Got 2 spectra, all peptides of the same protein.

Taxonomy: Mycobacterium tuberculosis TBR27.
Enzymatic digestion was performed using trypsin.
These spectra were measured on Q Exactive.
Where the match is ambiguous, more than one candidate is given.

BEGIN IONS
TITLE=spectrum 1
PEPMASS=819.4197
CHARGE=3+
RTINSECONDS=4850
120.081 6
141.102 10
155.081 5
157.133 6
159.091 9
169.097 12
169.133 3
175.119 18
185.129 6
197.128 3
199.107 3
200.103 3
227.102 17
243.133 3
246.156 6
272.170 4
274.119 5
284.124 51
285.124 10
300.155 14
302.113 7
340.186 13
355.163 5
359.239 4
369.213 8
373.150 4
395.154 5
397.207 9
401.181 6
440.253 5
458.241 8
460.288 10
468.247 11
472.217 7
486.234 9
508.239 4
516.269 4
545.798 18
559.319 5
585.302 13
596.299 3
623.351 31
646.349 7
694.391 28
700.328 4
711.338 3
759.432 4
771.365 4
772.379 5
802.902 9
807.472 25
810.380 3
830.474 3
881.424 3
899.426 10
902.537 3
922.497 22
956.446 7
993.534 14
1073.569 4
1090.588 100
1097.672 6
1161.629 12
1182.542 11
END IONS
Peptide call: LADWVDAQGPELAPADLAYTLAR (0.99)
Fragment matches:
y(10): 1090.588
int GPE: 284.124
y(5): 623.351
y(6): 694.391
y(7): 807.472
y(8): 922.497
y(10)^2: 545.798
y(1): 175.119
int PE: 227.102
y(9): 993.534
b(3): 300.155
int PEL: 340.186
b(5): 585.302
int AP: 169.097
y(11): 1161.629
int PADLA: 468.247
b(11): 1182.542
y(4): 460.288
int GPE+i: 285.124
b(8): 899.426
int AP-CO: 141.102
int GPEL: 397.207
W immonium: 159.091
b(4): 486.234
a(4): 458.241
int DW: 302.113
b(9): 956.446
int ADWV: 472.217
int DWV: 401.181
y(2): 246.156
b(2): 185.129
a(2): 157.133
int APAD: 355.163
int GP: 155.081
int DW-CO: 274.119
int ADW: 373.150
b(7): 771.365
y(3): 359.239
b(6): 700.328
y(10)-NH3: 1073.569
int PE-CO: 199.107
int EL: 243.133
int AQ: 200.103

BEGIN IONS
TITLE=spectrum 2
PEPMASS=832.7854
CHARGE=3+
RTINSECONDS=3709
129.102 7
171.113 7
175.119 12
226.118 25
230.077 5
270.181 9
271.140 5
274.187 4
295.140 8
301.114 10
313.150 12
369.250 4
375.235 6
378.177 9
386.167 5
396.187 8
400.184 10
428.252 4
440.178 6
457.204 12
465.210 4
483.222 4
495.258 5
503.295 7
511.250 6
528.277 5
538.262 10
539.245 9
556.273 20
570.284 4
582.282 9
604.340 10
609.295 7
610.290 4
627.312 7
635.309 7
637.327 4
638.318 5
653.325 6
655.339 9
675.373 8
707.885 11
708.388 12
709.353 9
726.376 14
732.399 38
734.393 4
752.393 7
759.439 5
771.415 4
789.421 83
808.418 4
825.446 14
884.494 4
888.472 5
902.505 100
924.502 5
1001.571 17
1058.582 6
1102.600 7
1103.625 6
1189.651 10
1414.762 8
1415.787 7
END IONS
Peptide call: GVNDAVVAVVASPQSTVIGGATQTVR (0.99)
Fragment matches:
y(9): 902.505
y(8): 789.421
y(7): 732.399
int PQ: 226.118
b(6): 556.273
y(10): 1001.571
b(9): 825.446
b(8): 726.376
y(1): 175.119
y(14)^2+i: 708.388
int SPQ: 313.150
b(5): 457.204
y(14)^2: 707.885
y(5): 604.340
int VNDA: 400.184
y(12): 1189.651
int NDA: 301.114
b(6)-H2O: 538.262
int AVV: 270.181
b(8)-NH3: 709.353
b(6)-NH3: 539.245
b(7): 655.339
int SPQ-H2O: 295.140
y(6): 675.373
y(14): 1414.762
y(4): 503.295
y(14)+i: 1415.787
a(2): 129.102
int AV: 171.113
b(5)-NH3: 440.178
y(3): 375.235
int ND: 230.077
b(4): 386.167
b(7)-NH3: 638.318
a(6): 528.277
b(3): 271.140
b(7)-H2O: 637.327
y(2): 274.187
b(9)-NH3: 808.418
y(8)-H2O: 771.415
int VVAV: 369.250
y(9)-H2O: 884.494

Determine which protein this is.
Mycocerosic acid synthase-like polyketide synthase (pks5, O53901).